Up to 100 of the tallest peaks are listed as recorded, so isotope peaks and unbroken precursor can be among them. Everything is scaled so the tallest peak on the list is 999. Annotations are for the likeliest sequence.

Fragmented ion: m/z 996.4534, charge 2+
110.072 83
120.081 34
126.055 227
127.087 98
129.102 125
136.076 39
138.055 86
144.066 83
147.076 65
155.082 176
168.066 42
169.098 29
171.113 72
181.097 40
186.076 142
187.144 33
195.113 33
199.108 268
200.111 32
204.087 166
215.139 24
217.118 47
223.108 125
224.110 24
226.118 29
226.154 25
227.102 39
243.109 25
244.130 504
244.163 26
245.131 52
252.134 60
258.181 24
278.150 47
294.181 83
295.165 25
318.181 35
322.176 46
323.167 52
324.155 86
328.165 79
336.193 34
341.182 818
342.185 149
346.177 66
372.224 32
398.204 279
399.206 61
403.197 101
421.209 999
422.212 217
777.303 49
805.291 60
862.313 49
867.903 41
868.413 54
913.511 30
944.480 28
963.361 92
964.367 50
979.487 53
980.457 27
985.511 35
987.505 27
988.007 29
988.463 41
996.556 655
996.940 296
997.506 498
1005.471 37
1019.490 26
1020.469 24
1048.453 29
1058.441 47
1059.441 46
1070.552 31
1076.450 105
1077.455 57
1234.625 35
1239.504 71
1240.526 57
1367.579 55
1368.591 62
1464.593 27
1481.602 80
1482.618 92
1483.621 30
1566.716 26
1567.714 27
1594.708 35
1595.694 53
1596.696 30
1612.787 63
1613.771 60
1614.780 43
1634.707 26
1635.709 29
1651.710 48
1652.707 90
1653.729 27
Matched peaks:
147.076	y1
244.130	y2
341.182	y3
398.204	y4
805.291	b7
862.313	b8
963.361	b9
1076.450	b10
1239.504	b11
1367.579	b12
1481.602	b13
1594.708	b14
1651.710	b15
226.118	y2-H2O
227.102	y2-NH3
324.155	y3-NH3
1613.771	y15-H2O
1058.441	b10-H2O
1464.593	b13-NH3
1634.707	b15-NH3
777.303	a7
1048.453	a10
252.134	internal GPP
110.072	imm H
136.076	imm Y
245.131	y2 13C
342.185	y3 13C
399.206	y4 13C
964.367	b9 13C
1059.441	b10-H2O 13C
1077.455	b10 13C
1368.591	b12 13C
1482.618	b13 13C
1483.621	b13 13C2
1614.780	y15-H2O 13C
1635.709	b15-NH3 13C
1652.707	b15 13C
Top candidate: DMNSYGHGTIYQNIGPPQ
Reliability: firm
Modifications: none
Theoretical neutral mass: 1990.8843 Da
Intensity explained: 37%
Cleavages seen: 11 of 17
Source protein: LOW QUALITY PROTEIN: spectrin beta chain, non-erythrocytic 1-like (LOC103510935, A0A3Q0IWI8)
Precursor neutral mass: 1990.892 Da

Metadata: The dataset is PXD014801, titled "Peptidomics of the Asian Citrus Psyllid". This sample is of Diaphorina citri origin. Proteolytic digestion was not part of the sample preparation. Source instrument: Orbitrap Fusion Lumos.